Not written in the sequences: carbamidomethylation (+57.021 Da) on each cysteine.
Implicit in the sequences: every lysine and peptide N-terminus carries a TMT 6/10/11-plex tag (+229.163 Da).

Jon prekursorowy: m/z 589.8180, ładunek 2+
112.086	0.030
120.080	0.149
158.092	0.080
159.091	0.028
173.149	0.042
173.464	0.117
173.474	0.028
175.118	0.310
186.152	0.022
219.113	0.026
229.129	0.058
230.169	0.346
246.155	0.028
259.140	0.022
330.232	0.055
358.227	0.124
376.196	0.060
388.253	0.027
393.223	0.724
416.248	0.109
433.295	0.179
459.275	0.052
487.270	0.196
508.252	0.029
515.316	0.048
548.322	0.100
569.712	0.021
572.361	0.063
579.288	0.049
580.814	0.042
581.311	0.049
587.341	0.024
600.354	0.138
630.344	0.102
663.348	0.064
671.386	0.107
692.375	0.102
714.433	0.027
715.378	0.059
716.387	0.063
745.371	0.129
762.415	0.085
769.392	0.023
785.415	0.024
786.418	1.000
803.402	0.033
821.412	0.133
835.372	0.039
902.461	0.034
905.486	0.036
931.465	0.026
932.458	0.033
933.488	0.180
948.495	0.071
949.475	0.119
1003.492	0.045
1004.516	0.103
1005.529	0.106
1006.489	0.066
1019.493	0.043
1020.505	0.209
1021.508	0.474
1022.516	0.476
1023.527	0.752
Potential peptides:
  QEIADFAR [99%]
Chemical formula: C49[13C]4H84N13[15N]O16 | Theoretical neutral mass: 1177.6294 Da | Mass error: -6.8 ppm | Cleavages seen: 7 of 7 | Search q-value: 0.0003 | Taxon: Chaetomium thermophilum | Precursor neutral mass: 1177.621 Da
Fragment matches: [(175.12, "y1+"), (246.16, "y2+"), (393.22, "y3+"), (508.25, "y4+"), (579.29, "y5+"), (692.38, "y6+"), (821.41, "y7+"), (358.23, "b1+"), (487.27, "b2+"), (600.35, "b3+"), (671.39, "b4+"), (786.42, "b5+"), (933.49, "b6+"), (1004.52, "b7+"), (158.09, "y1-NH3+"), (229.13, "y2-NH3+"), (376.20, "y3-NH3+"), (803.40, "y7-H2O+"), (769.39, "b5-NH3+"), (330.23, "a1+"), (459.28, "a2+"), (572.36, "a3+"), (905.49, "a6+"), (580.81, "precursor-H2O++"), (581.31, "precursor-NH3++"), (219.11, "FA internal"), (112.09, "immonium R-NH3"), (120.08, "immonium F"), (230.17, "whole tag")]

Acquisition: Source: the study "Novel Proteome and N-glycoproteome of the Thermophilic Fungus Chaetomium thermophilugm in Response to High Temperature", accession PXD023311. The sample is from Thermochaetoides thermophila. Recorded for this sample: strain: CGMCC 3.17990; material: mycelium; medium: CCM medium; time: 3 days growth; temperature: 30, 50 and 55 °C mixed in one TMT set; fraction: 12. Protease for the digest: trypsin. The spectra come from Q Exactive Plus, and fragmentation was by HCD.